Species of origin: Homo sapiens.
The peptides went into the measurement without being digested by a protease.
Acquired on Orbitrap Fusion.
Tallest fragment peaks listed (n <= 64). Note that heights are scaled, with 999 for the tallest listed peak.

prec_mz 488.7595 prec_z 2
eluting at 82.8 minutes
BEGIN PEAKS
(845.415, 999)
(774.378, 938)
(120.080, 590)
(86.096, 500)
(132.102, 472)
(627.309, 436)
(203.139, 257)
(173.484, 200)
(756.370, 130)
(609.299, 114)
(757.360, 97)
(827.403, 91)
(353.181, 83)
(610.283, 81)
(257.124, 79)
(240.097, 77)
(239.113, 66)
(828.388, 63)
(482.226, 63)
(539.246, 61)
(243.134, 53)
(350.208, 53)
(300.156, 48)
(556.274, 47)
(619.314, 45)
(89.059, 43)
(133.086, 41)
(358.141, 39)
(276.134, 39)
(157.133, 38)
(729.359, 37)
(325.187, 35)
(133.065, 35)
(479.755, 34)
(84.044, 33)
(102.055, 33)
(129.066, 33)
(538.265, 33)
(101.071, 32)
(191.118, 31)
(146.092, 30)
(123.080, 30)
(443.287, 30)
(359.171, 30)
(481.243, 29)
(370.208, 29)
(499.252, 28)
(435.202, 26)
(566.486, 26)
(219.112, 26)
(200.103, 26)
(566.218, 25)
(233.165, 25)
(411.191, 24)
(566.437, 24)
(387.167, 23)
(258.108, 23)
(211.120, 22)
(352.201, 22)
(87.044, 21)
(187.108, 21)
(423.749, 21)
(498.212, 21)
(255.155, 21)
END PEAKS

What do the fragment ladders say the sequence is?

The precursor appears at m/z 488.7595 with charge 2+; its neutral mass is 975.504 Da.

y ions in order from the C-terminus, measured from water plus a proton (19.018):
y1 132.102: +113.084 = L/I
y2 203.139: +71.037 = A
y3 350.208: +147.069 = F
From the last y ion to the whole peptide (MH+): 626.30 = an unresolved gap

b series | from N-terminus | start H+ (1.007):
b2 257.124: +256.117 = a mass that would fit Q + Q
b3 370.208: +113.084 = L/I
b4 499.252: +129.044 = E
b5 556.274: +57.022 = G
b6 627.309: +71.035 = A
b7 774.378: +147.069 = F
b8 845.415: +71.037 = A
Final b -> MH+ less water: 113.09 = L/I

Combined: <gap 256.117>LEGAFAL. These steps give only the mass of each gap. Leu and Ile weigh the same, so both are written L.

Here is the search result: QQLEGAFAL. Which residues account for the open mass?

256.117 = QQ (calculated 256.117)
Its calculated mass is 975.503 Da, and the precursor gives 975.504.

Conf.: 0.99
Explained peaks: 132.102 y1, 203.139 y2, 350.208 y3, 257.124 b2, 370.208 b3, 499.252 b4, 556.274 b5, 627.309 b6, 774.378 b7, 845.415 b8, 239.113 b2-H2O, 240.097 b2-NH3, 352.201 b3-H2O, 353.181 b3-NH3, 481.243 b4-H2O, 482.226 b4-NH3, 538.265 b5-H2O, 539.246 b5-NH3, 609.299 b6-H2O, 610.283 b6-NH3, 756.370 b7-H2O, 827.403 b8-H2O, 828.388 b8-NH3, 101.071 a1, 479.755 p-H2O(2+), 129.066 int(GA), 191.118 int(AF-CO), 219.112 int(AF), 243.134 int(LE), 258.108 int(EGA), 276.134 int(GAF), 300.156 int(LEG), 84.044 imm. E-H2O, 86.096 imm. L/I, 102.055 imm. E, 120.080 imm. F